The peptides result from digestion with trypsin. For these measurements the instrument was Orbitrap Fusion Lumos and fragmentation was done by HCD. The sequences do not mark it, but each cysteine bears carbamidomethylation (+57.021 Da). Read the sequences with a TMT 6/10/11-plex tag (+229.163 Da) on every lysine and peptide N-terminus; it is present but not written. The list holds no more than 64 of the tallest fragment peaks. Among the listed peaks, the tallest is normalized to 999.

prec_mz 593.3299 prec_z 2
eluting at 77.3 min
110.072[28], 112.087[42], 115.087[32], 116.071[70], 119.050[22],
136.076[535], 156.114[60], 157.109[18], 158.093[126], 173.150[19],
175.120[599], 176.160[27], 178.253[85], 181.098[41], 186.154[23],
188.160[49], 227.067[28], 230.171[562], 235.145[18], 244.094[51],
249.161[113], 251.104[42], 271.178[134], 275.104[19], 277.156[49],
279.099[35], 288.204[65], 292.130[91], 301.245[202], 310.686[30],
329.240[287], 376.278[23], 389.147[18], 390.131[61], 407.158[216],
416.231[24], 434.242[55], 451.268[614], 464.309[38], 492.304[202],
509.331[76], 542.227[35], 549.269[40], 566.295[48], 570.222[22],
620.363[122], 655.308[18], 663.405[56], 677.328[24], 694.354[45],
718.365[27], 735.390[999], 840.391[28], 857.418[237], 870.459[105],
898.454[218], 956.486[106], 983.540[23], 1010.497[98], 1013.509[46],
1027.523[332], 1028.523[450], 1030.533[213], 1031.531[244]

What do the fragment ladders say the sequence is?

The precursor ion (m/z 593.3299, charge 2+) has a neutral mass of 1184.645 Da.

y fragments, read from the C-terminus, starting with one water and one proton (19.018):
y1 175.120: +156.102 = R
y2 288.204: +113.084 = L/I
y3 451.268: +163.064 = Y
y4 566.295: +115.027 = D
y5 694.354: +128.059 = Q
y6 857.418: +163.064 = Y
Final y -> MH+: 328.23 = V with the terminal +229.16

For the b series, read from the N-terminus and start from a proton (1.007):
b1 329.240: +328.233 = V with the terminal +229.16
b2 492.304: +163.064 = Y
b3 620.363: +128.059 = Q
b4 735.390: +115.027 = D
b5 898.454: +163.064 = Y
(MH+ - H2O) less the final b ion: 269.19 = possibly L/I + R (order not shown)

Matched to VYQDYLR, 1184.639 Da calc. Note that the steps do not separate L from I.

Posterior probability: 99%
Labelled peaks: y1 +R (175.120) | y2 +L (288.204) | y3 +Y (451.268) | y4 +D (566.295) | y5 +Q (694.354) | y6 +Y (857.418) | b1 +V (329.240) | b2 +Y (492.304) | b3 +Q (620.363) | b4 +D (735.390) | b5 +Y (898.454) | y1-18 (157.109) | y1-17 (158.093) | y2-17 (271.178) | y3-17 (434.242) | y4-17 (549.269) | y5-17 (677.328) | y6-17 (840.391) | b4-17 (718.365) | a1 (301.245) | a2 (464.309) | a5 (870.459) | int. QD (244.094) | int. YL-28 (249.161) | int. DY-28 (251.104) | int. YL (277.156) | int. DY (279.099) | int. YQ (292.130) | int. YQD (407.158) | int. YQDY (570.222) | imm. R-17 (112.087) | imm. Y (136.076) | whole tag (230.171)